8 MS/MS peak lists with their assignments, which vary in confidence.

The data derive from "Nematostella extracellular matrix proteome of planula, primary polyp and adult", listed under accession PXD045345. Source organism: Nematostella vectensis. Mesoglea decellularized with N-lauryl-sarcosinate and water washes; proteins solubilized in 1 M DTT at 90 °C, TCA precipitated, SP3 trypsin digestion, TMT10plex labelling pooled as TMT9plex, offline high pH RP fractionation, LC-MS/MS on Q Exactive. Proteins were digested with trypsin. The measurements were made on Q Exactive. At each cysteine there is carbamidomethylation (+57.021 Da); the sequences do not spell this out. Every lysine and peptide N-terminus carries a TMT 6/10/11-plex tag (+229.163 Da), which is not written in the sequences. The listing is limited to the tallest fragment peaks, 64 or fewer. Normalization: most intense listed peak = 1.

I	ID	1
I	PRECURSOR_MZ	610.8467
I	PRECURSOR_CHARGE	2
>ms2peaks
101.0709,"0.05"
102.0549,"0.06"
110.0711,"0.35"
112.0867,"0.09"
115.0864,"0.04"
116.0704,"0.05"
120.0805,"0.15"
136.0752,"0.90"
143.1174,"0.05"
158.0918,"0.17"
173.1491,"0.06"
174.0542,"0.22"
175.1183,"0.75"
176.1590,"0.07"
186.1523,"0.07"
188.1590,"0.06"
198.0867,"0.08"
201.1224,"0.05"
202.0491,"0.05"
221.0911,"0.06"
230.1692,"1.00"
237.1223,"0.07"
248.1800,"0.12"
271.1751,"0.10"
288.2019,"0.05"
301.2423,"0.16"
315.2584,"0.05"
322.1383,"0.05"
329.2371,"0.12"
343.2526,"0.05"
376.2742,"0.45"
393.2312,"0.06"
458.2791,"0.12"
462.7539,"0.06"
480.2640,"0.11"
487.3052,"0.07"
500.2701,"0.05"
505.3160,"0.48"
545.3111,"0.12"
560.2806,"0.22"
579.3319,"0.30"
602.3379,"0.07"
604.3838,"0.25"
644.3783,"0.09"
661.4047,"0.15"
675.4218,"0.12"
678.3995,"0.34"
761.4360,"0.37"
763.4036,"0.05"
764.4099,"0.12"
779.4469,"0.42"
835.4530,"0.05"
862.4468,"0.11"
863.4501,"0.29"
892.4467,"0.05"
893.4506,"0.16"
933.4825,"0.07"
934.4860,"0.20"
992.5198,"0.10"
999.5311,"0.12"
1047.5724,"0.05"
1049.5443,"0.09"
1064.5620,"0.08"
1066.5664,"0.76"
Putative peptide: VESVW(+31.99)ALR
Certainty: high
Explained intensity: 29%
Backbone bonds with an ion: 7 of 7
From protein: Vitellogenin (NEMVEDRAFT_v1g205229, A7S177)
Neutral mass: 1219.679 Da
Peak labels: 230.1692 is tag ion, 175.1183 is y1, 560.2806 is y4-NH3, 158.0918 is y1-NH3, 301.2423 is a1, 545.3111 is b3, 329.2371 is b1, 458.2791 is b2, 862.4468 is b5, 271.1751 is y2-NH3, 644.3783 is b4, 112.0867 is immonium R-NH3, 933.4825 is b6, 102.0549 is immonium E, 892.4467 is y7, 288.2019 is y2, 763.4036 is y6

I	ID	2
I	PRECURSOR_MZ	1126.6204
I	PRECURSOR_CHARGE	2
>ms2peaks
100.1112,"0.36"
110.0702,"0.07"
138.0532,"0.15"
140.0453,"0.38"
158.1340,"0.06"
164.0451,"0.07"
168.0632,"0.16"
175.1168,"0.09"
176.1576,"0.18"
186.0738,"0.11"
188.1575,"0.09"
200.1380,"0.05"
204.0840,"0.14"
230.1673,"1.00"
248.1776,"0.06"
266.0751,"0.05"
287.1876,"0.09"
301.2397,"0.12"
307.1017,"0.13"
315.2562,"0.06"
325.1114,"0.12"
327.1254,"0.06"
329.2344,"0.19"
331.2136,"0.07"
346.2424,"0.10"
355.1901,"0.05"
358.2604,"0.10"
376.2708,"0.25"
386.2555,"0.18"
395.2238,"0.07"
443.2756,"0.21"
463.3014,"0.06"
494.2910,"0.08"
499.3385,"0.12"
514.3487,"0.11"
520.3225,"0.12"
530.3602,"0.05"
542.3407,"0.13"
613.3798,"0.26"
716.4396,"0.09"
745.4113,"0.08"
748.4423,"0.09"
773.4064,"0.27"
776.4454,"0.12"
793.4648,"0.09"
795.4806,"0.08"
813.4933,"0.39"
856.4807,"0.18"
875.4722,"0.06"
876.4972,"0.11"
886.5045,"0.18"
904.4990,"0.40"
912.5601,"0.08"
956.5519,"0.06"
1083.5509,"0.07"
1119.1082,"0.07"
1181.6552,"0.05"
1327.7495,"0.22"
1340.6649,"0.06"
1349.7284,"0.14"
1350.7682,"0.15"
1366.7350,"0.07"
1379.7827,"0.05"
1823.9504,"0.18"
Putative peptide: VNVACLPSPGDVPPVGSK with an M+1 precursor
Certainty: very high
Explained intensity: 40%
Backbone bonds with an ion: 12 of 17
From protein: Peptidase S1 domain-containing protein (NEMVEDRAFT_v1g140545, A7T0K9)
Neutral mass: 2251.226 Da (M+1 peak)
Peak labels: 230.1673 is tag ion, 813.4933 is y6, 773.4064 is b5, 613.3798 is b4, 376.2708 is y1, 443.2756 is b2, 329.2344 is b1, 542.3407 is b3, 301.2397 is a1, 520.3225 is y3, 514.3487 is a3, 358.2604 is y1-H2O, 716.4396 is y5, 795.4806 is y6-H2O, 745.4113 is a5, 912.5601 is y7, 395.2238 is int(LPSP), 463.3014 is y2, 1181.6552 is y10

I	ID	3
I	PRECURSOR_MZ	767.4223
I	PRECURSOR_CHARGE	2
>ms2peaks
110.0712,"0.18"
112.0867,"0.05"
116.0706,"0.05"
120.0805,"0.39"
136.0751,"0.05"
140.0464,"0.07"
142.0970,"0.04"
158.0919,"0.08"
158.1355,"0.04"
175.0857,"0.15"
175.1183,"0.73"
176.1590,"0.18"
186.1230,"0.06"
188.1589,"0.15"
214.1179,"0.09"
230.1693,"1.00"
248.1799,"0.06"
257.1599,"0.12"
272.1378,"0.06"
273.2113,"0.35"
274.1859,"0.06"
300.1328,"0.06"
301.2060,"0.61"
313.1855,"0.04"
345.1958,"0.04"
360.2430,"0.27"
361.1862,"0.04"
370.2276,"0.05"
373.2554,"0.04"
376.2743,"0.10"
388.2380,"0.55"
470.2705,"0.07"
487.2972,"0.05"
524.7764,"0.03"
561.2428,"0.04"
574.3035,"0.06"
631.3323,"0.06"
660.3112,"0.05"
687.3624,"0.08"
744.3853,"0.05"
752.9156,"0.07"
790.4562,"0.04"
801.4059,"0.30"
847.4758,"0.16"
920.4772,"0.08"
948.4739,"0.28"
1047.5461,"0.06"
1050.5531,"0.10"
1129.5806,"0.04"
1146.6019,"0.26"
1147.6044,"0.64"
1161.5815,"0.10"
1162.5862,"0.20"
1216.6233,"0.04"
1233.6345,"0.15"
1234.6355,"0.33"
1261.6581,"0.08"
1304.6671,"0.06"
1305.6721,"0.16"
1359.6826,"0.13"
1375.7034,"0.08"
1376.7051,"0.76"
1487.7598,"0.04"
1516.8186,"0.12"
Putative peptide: ASP(+15.99)WGGFVNVVR
Certainty: low
Other possibilities: ASPW(+15.99)GGFVNVVR - very low
Localization is not certain.
Neutral mass: 1532.830 Da
Peak labels, taking the likeliest candidate: 230.1693 is tag ion, 175.1183 is y1, 301.2060 is b1, 388.2380 is b2, 120.0805 is immonium F, 273.2113 is a1, 801.4059 is b6, 948.4739 is b7, 360.2430 is a2, 1146.6019 is y10, 847.4758 is y8, 1233.6345 is y11, 257.1599 is y2-NH3, 1161.5815 is b9, 214.1179 is int(VN), 158.0919 is y1-NH3, 687.3624 is b4, 920.4772 is a7, 470.2705 is y4-NH3, 272.1378 is int(P(+15.99)W-CO), 300.1328 is int(P(+15.99)W), 274.1859 is y2, 186.1230 is int(VN-CO), 1047.5461 is b8, 487.2972 is y4, 112.0867 is immonium R-NH3, 744.3853 is b5, 660.3112 is int(P(+15.99)WGGFV), 370.2276 is b2-H2O, 790.4562 is y7, 313.1855 is int(VNV), 1129.5806 is y10-NH3, 373.2554 is y3, 561.2428 is int(P(+15.99)WGGF), 361.1862 is int(FVN)

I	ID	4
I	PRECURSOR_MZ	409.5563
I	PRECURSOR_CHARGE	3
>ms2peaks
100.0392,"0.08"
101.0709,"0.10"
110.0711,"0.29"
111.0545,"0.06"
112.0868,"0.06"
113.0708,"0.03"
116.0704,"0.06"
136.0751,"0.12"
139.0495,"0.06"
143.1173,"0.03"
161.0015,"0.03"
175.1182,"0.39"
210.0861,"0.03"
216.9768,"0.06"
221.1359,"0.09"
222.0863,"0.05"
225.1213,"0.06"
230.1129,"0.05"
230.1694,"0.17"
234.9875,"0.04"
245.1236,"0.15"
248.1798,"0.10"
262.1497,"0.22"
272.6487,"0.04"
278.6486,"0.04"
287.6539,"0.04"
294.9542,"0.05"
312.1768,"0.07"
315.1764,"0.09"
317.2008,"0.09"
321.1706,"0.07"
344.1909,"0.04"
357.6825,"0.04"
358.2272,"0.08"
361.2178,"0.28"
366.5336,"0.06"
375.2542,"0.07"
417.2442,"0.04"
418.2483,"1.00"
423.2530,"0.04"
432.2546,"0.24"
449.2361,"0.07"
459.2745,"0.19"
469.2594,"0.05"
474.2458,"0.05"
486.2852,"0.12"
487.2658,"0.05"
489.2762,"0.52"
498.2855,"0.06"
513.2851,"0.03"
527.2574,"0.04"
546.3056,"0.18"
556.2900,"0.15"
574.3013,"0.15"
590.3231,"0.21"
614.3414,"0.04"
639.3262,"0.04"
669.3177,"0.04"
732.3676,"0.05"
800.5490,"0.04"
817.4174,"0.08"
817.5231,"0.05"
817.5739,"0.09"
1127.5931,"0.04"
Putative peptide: AGQAGYHHR with an M+1 precursor
Certainty: very high
Explained intensity: 24%
Backbone bonds with an ion: 7 of 8
Neutral mass: 1225.647 Da (M+1 peak)
Peak labels: 175.1182 is y1, 110.0711 is immonium H, 230.1694 is tag ion, 486.2852 is b3, 136.0751 is immonium Y, 101.0709 is immonium Q, 358.2272 is b2, 312.1768 is y2, 449.2361 is y3, 225.1213 is y3^2, 112.0868 is immonium R-NH3, 469.2594 is b3-NH3, 614.3414 is b5, 669.3177 is y5

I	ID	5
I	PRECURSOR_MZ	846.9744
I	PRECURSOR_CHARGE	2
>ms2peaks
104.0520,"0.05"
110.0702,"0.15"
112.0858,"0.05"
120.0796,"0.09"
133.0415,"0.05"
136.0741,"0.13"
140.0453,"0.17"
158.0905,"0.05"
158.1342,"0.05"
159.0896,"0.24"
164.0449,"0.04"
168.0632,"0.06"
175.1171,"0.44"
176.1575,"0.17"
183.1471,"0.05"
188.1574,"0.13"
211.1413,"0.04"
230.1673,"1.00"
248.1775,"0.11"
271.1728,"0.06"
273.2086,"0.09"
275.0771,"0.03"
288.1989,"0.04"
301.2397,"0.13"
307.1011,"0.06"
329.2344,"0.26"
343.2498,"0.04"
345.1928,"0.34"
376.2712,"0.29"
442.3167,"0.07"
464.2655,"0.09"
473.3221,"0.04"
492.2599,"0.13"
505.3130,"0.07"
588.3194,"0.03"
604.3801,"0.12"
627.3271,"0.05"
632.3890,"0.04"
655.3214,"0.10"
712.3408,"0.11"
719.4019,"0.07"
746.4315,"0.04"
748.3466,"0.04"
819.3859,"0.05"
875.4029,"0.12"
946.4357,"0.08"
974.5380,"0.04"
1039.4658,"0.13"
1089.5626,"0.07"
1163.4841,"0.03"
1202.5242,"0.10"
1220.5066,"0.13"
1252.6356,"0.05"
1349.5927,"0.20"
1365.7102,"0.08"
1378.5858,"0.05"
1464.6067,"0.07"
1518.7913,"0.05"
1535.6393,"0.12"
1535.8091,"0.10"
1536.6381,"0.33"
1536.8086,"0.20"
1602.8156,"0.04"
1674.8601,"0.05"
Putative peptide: VIW(+3.99)NLDDVEK
Certainty: high
Explained intensity: 32%
Backbone bonds with an ion: 8 of 9
From protein: Pyruvate carboxylase (NEMVEDRAFT_v1g159334, A7RIZ0)
Neutral mass: 1691.934 Da
Peak labels: 230.1673 is tag ion, 376.2712 is y1, 329.2344 is b1, 159.0896 is immonium W, 301.2397 is a1, 604.3801 is y3, 505.3130 is y2, 442.3167 is b2, 1089.5626 is b7, 719.4019 is y4, 746.4315 is b4, 632.3890 is b3, 974.5380 is b6

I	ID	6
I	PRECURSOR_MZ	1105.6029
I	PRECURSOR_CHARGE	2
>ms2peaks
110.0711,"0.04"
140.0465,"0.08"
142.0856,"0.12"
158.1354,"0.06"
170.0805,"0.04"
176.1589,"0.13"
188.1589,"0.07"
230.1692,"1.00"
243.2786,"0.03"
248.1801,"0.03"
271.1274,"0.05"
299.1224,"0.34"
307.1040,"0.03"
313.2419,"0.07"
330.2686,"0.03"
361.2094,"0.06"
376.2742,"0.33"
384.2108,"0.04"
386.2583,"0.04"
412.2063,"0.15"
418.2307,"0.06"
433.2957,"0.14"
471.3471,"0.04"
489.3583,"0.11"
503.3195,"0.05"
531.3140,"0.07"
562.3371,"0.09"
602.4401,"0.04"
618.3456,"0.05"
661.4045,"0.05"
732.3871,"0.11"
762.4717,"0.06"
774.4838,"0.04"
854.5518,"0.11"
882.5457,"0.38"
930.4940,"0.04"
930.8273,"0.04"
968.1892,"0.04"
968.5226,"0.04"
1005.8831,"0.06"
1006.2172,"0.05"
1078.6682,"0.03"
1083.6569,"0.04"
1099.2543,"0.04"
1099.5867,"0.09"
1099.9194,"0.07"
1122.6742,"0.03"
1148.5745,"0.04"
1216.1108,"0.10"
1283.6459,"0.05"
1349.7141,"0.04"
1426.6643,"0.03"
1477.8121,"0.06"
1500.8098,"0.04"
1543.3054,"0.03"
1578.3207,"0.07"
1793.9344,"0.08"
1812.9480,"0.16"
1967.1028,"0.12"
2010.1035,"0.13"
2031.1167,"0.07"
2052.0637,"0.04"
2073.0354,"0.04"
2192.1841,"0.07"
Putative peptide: MGISNPEEFSLLVEGK with an M+2 precursor
Certainty: very high
Explained intensity: 35%
Backbone bonds with an ion: 10 of 15
From protein: Talin (NEMVEDRAFT_v1g159935, A7RL15)
Neutral mass: 2209.191 Da (M+2 peak)
Peak labels: 230.1692 is tag ion, 376.2742 is y1, 433.2957 is y2, 732.3871 is b5, 562.3371 is y3, 531.3140 is b3, 418.2307 is b2, 361.2094 is b1, 503.3195 is a3, 661.4045 is y4, 618.3456 is b4, 774.4838 is y5

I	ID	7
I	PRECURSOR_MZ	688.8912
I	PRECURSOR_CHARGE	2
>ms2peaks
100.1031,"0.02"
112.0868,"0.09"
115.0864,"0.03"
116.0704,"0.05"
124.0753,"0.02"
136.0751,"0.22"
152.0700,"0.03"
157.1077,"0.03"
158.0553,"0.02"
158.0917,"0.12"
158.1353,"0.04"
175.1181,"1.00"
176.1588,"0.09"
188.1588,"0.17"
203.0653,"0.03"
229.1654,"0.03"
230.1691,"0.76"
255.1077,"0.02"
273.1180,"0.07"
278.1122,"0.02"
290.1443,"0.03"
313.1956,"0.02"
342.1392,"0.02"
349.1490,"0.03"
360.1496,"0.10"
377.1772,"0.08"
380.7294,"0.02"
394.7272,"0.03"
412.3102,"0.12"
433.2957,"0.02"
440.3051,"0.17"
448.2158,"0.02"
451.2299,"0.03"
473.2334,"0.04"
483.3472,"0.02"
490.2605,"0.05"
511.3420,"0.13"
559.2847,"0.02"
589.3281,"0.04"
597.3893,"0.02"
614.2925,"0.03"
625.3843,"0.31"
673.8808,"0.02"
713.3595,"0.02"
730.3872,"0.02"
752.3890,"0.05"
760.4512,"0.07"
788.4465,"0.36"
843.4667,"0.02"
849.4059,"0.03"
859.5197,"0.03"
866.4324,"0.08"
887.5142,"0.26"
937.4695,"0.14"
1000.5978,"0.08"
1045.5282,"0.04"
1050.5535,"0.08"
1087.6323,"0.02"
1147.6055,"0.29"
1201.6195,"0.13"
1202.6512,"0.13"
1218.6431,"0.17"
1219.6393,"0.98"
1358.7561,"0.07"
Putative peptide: PLANYVISDR
Certainty: very high
Explained intensity: 66%
Backbone bonds with an ion: 9 of 9
From protein: Uncharacterized protein (NEMVEDRAFT_v1g241995, A7S0I9)
Neutral mass: 1375.768 Da
Peak labels: 175.1181 is y1, 230.1691 is tag ion, 788.4465 is b5, 625.3843 is b4, 887.5142 is b6, 136.0751 is immonium Y, 440.3051 is b2, 937.4695 is y8, 511.3420 is b3, 1202.6512 is b9, 158.0917 is y1-NH3, 412.3102 is a2, 360.1496 is y3-NH3, 112.0868 is immonium R-NH3, 1000.5978 is b7, 1050.5535 is y9, 377.1772 is y3, 866.4324 is y7, 760.4512 is a5, 273.1180 is y2-NH3, 490.2605 is y4, 752.3890 is y6, 473.2334 is y4-NH3, 589.3281 is y5, 203.0653 is int(SD), 349.1490 is int(ANY), 290.1443 is y2, 859.5197 is a6, 849.4059 is y7-NH3, 157.1077 is y1-H2O, 483.3472 is a3, 448.2158 is int(ANYV), 1087.6323 is b8, 597.3893 is a4, 278.1122 is int(NY)

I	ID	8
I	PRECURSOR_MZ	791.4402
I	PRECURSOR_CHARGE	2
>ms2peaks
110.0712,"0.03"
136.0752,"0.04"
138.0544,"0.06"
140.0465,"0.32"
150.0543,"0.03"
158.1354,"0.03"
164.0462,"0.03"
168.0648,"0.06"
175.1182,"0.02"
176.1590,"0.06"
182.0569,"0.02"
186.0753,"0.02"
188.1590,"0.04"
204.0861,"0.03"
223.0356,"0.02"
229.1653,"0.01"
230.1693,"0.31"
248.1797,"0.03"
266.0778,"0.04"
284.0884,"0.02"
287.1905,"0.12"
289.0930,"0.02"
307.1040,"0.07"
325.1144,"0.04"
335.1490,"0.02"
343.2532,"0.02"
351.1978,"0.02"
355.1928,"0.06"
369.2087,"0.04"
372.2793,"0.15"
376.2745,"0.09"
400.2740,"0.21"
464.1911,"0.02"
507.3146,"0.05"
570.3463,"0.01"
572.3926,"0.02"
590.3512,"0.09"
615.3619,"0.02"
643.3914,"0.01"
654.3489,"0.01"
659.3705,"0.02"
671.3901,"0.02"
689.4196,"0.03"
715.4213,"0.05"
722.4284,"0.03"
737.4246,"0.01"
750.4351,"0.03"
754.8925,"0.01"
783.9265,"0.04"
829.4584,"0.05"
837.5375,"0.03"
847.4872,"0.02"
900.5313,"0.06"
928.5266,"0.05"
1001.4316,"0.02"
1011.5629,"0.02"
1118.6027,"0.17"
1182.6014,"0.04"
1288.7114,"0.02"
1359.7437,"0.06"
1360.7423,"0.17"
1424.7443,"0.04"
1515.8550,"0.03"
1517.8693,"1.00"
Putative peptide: GLP(+15.99)GTSAVM(+15.99)MK
Certainty: moderate
Neutral mass: 1580.866 Da
Peak labels: 230.1693 is tag ion, 400.2740 is b2, 1118.6027 is y9-CH4SO, 372.2793 is a2, 287.1905 is b1, 376.2745 is y1, 590.3512 is y3-CH4SO, 900.5313 is a8, 928.5266 is b8, 507.3146 is y2, 829.4584 is b7, 1182.6014 is y9, 689.4196 is y4-CH4SO, 847.4872 is y6-CH4SO, 671.3901 is b5, 1011.5629 is b9-CH4SO, 570.3463 is b4, 643.3914 is a5, 654.3489 is y3